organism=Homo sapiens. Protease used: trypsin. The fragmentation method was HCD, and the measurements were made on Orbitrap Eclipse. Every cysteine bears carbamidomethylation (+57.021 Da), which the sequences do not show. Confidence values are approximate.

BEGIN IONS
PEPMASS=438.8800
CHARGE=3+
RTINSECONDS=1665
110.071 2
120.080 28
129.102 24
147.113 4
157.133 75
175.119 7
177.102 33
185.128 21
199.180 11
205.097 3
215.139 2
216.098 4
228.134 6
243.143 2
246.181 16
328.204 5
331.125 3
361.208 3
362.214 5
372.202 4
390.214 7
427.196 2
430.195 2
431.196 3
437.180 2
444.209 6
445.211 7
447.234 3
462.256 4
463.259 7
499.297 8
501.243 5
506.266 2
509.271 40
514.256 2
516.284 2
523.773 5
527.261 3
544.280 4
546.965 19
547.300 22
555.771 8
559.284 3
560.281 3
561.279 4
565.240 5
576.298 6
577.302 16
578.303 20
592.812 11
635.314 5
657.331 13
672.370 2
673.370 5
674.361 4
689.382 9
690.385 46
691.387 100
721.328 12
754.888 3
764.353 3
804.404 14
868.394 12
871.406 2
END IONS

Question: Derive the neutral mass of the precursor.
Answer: Using (m/z − 1.00728) × 3, the mass is 1313.618 Da.

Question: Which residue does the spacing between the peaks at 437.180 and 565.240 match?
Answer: Gap of 128.060 observed, consistent with residue mass 128.059 for glutamine (Q).

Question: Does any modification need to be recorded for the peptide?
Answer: Yes. The peptide carries the following: oxidation on M10.

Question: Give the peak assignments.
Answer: 175.119 [y1 +R]; 437.180 [y3 +M(ox)D]; 565.240 [y4 +Q]; 721.328 [y6 +GV]; 868.394 [y7 +F]; 527.261 [y9^2 +GK]; 555.771 [y10^2 +G]; 205.097 [b2 +GF]; 447.234 [b5 +GGK]; 501.243 [y4-64]; 657.331 [y6-64]; 804.404 [y7-64]; 523.773 [y10-64^2]; 177.102 [a2]; 120.080 [imm(F)]

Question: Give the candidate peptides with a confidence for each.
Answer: GFGGKFGVQM(ox)DR 0.99

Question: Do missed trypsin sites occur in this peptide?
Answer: 1 in total, after K5.

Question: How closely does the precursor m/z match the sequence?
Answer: Error in ppm: -0.4 (calculated m/z 438.8802).